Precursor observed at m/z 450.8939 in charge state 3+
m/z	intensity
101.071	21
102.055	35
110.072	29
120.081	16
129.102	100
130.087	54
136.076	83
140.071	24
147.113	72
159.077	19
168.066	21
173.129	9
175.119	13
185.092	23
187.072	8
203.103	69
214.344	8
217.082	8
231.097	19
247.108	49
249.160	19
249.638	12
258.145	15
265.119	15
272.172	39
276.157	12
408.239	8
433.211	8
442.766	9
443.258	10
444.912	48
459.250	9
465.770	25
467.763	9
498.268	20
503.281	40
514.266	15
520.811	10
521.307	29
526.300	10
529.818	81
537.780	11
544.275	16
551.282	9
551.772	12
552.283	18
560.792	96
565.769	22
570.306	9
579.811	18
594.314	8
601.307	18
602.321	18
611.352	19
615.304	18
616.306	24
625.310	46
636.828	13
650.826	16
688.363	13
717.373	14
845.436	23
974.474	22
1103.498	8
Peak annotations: 147.113 = y1 +K, 276.157 = y2 +E, 551.282 = y4 +FQ, 467.763 = y7++ +QRV, 503.281 = y8++ +A, 560.792 = y9++ +D, 625.310 = y10++ +E, 231.097 = b2 +TE, 129.102 = y1-H2O, 130.087 = y1-NH3, 258.145 = y2-H2O, 459.250 = y7-NH3++, 552.283 = y9-NH3++, 616.306 = y10-H2O++, 203.103 = a2, 101.071 = immonium Q, 102.055 = immonium E, 120.081 = immonium F
Rank 1: TEDAQRVFQEK
Conf.: secure
Molecular formula: C57H91N17O21
Bonds covered: 7 of 10
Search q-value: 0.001
Protein match: Protein XRP2 (Rp2, Q9EPK2)
Taxon: Mus musculus
Neutral mass: 1349.660 Da
Stretches of unproven order: Q5-V7, F8-Q9

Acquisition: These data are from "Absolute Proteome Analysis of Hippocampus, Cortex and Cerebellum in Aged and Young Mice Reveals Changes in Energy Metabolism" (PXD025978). The sample was sourced from Mus musculus. Recorded for this sample: strain: C57BL/10J; extract: SDS lysate, MED FASP LysC and trypsin digest. Enzymatic digestion was performed using trypsin. MS2 spectra: HCD, acquired on Q Exactive HF.